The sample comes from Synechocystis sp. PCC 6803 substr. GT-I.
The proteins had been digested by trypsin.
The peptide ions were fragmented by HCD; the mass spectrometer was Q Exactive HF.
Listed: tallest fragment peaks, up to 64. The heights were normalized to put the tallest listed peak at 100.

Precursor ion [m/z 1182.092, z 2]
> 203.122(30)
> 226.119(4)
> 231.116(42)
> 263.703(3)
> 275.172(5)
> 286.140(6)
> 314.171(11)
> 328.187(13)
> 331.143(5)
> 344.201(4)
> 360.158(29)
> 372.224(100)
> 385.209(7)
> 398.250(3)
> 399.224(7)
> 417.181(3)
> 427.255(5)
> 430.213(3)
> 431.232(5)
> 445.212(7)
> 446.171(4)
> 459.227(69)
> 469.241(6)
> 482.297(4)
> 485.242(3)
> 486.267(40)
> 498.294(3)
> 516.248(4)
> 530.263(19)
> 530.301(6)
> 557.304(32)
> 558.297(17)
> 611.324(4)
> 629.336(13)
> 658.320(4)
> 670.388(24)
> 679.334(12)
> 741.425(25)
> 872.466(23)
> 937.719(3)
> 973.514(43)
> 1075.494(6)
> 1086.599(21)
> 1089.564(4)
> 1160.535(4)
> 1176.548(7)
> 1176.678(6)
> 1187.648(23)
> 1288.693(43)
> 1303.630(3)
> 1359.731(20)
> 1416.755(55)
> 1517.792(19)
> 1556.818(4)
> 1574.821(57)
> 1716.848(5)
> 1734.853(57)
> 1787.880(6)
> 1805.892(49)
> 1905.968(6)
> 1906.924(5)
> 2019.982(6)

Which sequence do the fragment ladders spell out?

The precursor at m/z 1182.092 with charge 2+ has a neutral mass of 2362.169 Da.

y series, C-terminal residue first, counted from water plus a proton (19.018):
y(n) 275.172: +256.154 = a gap that could be K + Q
y(n) 372.224: +97.052 = P
y(n) 486.267: +114.043 = N
y(n) 557.304: +71.037 = A
y(n) 670.388: +113.084 = L/I
y(n) 741.425: +71.037 = A
y(n) 872.466: +131.041 = M
y(n) 973.514: +101.048 = T
y(n) 1086.599: +113.085 = L/I
y(n) 1187.648: +101.049 = T
y(n) 1288.693: +101.045 = T
y(n) 1359.731: +71.038 = A
y(n) 1416.755: +57.024 = G
y(n) 1517.792: +101.037 = T
y(n) 1574.821: +57.029 = G
y(n) 1734.853: +160.032 = C(+57.02)
y(n) 1805.892: +71.039 = A
y(n) 2019.982: +214.090 = a gap that could be D + V
The gap from the last y ion to the whole peptide (MH+) is 343.19, which corresponds to an unresolved gap

The b ions, taken from the N-terminus, build up from a proton (1.007):
b2 231.116: +230.109 = a gap that could be E + T, or M + V
b3 344.201: +113.085 = L/I
b4 459.227: +115.026 = D
b5 558.297: +99.070 = V
b6 629.336: +71.039 = A
b(n) 1075.494: +446.158 = an unresolved gap
b(n) 1176.548: +101.054 = T

Combined: [230.109 Da]LDVAC(cam)GTGATTLTMALANP[256.154 Da]. These steps give only the mass of each gap. L is written for L/I.

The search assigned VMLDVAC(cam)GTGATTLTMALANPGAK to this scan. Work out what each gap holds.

VM weighs 230.109, for the gap of 230.109.
GAK weighs 256.154, for the gap of 256.154.
Whole peptide: calculated 2362.169 Da, measured 2362.169.

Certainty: high
Ions assigned: 372.224 y4 | 459.227 b4 | 1574.821 y17 | 1734.853 y18 | 1416.755 y15 | 1805.892 y19 | 973.514 y10 | 1288.693 y13 | 231.116 b2 | 486.267 y5 | 557.304 y6 | 203.122 a2 | 360.158 MLD internal | 741.425 y8 | 670.388 y7 | 872.466 y9 | 1187.648 y12 | 1086.599 y11 | 1359.731 y14 | 1517.792 y16 | 558.297 b5 | 629.336 b6 | 328.187 LDV internal | 1176.548 b12 | 399.224 LDVA internal | 1787.880 y19-H2O | 469.241 y5-NH3 | 530.301 a5 | 286.140 DVA internal | 1075.494 b11 | 2019.982 y21 | 431.232 a4 | 1716.848 y18-H2O | 275.172 y3 | 331.143 VAC(cam) internal | 226.119 PGA internal | 344.201 b3 | 446.171 DVAC(cam) internal | 611.324 b6-H2O | 1556.818 y17-H2O